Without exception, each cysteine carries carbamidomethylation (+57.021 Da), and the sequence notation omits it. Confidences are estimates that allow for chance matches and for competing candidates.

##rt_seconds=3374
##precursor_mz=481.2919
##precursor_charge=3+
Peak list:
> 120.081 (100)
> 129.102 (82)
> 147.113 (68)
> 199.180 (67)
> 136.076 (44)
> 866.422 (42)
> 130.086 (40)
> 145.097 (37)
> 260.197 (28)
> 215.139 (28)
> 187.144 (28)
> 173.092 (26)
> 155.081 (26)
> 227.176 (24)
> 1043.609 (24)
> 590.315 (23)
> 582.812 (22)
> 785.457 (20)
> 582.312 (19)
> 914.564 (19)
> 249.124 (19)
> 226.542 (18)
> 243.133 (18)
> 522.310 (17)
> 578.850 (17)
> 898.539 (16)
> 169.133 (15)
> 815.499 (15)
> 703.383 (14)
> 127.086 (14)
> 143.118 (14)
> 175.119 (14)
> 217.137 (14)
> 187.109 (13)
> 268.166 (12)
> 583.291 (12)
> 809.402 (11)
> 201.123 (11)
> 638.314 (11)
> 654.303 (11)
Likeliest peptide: ATLIEVN(deam)KQAILK, probability 0.50; or ATLIEVNKQ(deam)AILK, probability 0.50
Observed mass: 1440.854 Da
Peaks accounted for for the first candidate: {"129.102": "y1-H2O", "130.086": "y1-NH3", "145.097": "a2", "147.113": "y1", "155.081": "b2-H2O", "173.092": "b2", "187.144": "y3^2", "260.197": "y2", "268.166": "b3-H2O", "522.310": "y9^2", "578.850": "y10^2", "815.499": "y7", "914.564": "y8", "1043.609": "y9"}

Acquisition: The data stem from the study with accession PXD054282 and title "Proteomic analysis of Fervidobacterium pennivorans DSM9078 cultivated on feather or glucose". The sample was taken from Fervidobacterium pennivorans DSM 9078. The sample was digested using trypsin. For these measurements the instrument was Orbitrap Exploris 480.